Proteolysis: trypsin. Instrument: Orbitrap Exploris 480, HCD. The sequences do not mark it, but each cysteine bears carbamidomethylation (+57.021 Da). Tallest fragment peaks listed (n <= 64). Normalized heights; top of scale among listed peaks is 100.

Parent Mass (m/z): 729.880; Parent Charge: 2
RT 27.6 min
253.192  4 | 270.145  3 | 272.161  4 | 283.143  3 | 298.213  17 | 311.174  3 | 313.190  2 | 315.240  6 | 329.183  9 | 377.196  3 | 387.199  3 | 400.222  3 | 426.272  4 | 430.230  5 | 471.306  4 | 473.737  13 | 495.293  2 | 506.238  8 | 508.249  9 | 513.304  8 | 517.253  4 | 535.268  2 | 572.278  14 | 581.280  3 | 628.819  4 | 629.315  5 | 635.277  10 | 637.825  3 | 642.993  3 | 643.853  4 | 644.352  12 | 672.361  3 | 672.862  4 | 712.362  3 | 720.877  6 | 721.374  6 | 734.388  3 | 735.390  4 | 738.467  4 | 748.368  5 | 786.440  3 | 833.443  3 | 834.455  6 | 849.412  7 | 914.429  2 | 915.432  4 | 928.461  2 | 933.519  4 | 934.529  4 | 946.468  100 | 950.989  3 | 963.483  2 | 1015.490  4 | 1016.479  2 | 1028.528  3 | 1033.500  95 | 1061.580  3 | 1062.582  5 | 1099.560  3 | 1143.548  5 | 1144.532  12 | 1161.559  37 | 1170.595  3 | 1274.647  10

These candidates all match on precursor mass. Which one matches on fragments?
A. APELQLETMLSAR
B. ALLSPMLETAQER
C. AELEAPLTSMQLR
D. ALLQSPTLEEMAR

Answer: D

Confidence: 90%
Fragment matches: y8 at 946.47; y9 at 1033.50; y10 at 1161.56; b3 at 298.21; y10-H2O²⁺ at 572.28; y8²⁺ at 473.74; y10-NH3 at 1144.53; y11 at 1274.65; y5 at 635.28; y9-H2O²⁺ at 508.25; int LQS at 329.18; y4 at 506.24; b5 at 513.30; y7 at 849.41; precursor-NH3²⁺ at 721.37; precursor-H2O²⁺ at 720.88; y10-H2O at 1143.55; y6 at 748.37; y11-NH3²⁺ at 629.32; y9²⁺ at 517.25; b4 at 426.27; y9-H2O at 1015.49; y11-H2O²⁺ at 628.82; y3 at 377.20; int LQS-H2O at 311.17; y11²⁺ at 637.83; y10²⁺ at 581.28; b5-H2O at 495.29; y8-H2O at 928.46; y9-NH3 at 1016.48